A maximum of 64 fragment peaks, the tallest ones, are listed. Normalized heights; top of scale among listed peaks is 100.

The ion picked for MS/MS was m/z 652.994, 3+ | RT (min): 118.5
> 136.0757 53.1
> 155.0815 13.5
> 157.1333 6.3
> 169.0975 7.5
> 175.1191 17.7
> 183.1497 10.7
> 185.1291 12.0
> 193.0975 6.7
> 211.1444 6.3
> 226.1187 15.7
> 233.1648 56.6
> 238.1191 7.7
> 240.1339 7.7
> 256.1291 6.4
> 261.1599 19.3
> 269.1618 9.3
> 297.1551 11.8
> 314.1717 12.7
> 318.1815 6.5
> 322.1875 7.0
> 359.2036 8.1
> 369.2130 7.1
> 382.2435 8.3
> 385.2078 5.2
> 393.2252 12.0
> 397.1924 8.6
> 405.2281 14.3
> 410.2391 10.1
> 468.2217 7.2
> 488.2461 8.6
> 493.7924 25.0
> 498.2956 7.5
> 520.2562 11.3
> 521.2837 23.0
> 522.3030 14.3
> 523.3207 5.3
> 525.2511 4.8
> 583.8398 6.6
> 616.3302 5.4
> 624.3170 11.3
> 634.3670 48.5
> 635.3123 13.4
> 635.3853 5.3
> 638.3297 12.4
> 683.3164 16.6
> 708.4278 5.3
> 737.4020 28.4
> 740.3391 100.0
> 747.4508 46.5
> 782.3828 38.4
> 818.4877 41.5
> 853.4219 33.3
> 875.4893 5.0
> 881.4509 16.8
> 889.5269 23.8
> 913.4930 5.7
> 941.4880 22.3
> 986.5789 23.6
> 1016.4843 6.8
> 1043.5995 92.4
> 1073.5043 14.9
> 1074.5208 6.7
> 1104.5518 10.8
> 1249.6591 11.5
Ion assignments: 175.1191 y1, 405.2281 y3, 520.2562 y4, 683.3164 y5, 740.3391 y6, 853.4219 y7, 1016.4843 y8, 1073.5043 y9, 211.1444 b2, 638.3297 b7, 737.4020 b8, 941.4880 b10, 1104.5518 b11, 183.1497 a2, 913.4930 a10, 397.1924 internal PPMA, 525.2511 internal PPMAAG, 136.0757 Imm-Y
Best match: LPPMAAGVFGYLGYDMVR (secure, 99%)
Calculated monoisotopic mass: 1955.9638 Da | Intensity explained: 33% | Backbone bonds with an ion: 11 of 17 | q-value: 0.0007
Likely interfering peptide: FLGPAALLQAFR (2+, m/z 652.38): 261.1599 b2, 318.1815 b3, 322.1875 y2, 393.2252 y3, 521.2837 y4, 634.3670 y5, 747.4508 y6, 818.4877 y7, 889.5269 y8, 986.5789 y9, 1043.5995 y10

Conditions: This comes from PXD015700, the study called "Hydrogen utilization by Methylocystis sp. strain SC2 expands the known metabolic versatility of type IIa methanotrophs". The origin of the sample is Methylocystis hydrogenophila. Recorded for this sample: strain: SC2; material: cells. Digestion protease: trypsin. Measurements were performed with Q Exactive as the instrument.